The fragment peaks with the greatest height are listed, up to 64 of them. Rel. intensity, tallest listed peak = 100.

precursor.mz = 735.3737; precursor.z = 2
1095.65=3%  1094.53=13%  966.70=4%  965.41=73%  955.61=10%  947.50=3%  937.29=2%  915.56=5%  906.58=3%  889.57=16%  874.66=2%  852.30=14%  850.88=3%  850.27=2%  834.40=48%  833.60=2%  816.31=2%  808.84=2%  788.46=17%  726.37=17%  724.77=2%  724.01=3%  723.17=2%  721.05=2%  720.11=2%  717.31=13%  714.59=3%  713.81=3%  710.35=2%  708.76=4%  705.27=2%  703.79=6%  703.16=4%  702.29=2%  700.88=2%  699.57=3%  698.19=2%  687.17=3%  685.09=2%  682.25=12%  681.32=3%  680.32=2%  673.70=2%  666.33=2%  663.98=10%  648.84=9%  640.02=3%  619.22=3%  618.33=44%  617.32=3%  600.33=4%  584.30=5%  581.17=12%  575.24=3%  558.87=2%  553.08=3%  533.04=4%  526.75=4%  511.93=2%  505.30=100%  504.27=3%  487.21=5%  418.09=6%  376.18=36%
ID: (ac)-MEDYTK(ac)IEK(tmt)
Estimated probability: 99%
Modifications: acetylation on the N-terminus, acetylation on K6 and a TMT 6/10/11-plex tag on K9
Formula: C62[13C]4H105N12[15N]O22S
Calculated mass: 1468.7322 Da
Share of listed intensity explained: 74%
Bond coverage: 8 of 8
Protein match: Cyclin-dependent kinase 1 (CDK1, P06493)
Protein positions: 1-9
Protein's organism: Homo sapiens
Precursor neutral mass: 1468.733 Da
Peak annotations: {"376.18": "y1", "418.09": "b3", "505.30": "y2", "526.75": "y6^2+", "581.17": "b4", "584.30": "y7^2+", "600.33": "y3-18", "618.33": "y3", "619.22": "y3 13C", "648.84": "y8^2+", "682.25": "b5", "726.37": "precursor-18^2+", "788.46": "y4", "834.40": "b6-18", "852.30": "b6", "889.57": "y5", "965.41": "b7", "1094.53": "b8", "1095.65": "b8 13C"}

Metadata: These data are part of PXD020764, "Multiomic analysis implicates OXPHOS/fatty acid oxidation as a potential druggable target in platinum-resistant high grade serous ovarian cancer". Origin (species): Homo sapiens. Sample conditions: material: cells; health: high grade serous ovarian cancer; extract: acetyl-lysine peptide enrichment (acetylome); multiplexed conditions: cell line pairs (platinum-sensitive and resistant), carboplatin 8 h, 24 h or vehicle, plus bridge channel. The protein sample was treated with trypsin for digestion. The peptide ions were fragmented by CID; the mass spectrometer was Orbitrap Fusion. The fragment scans are low resolution (about ±0.5 m/z).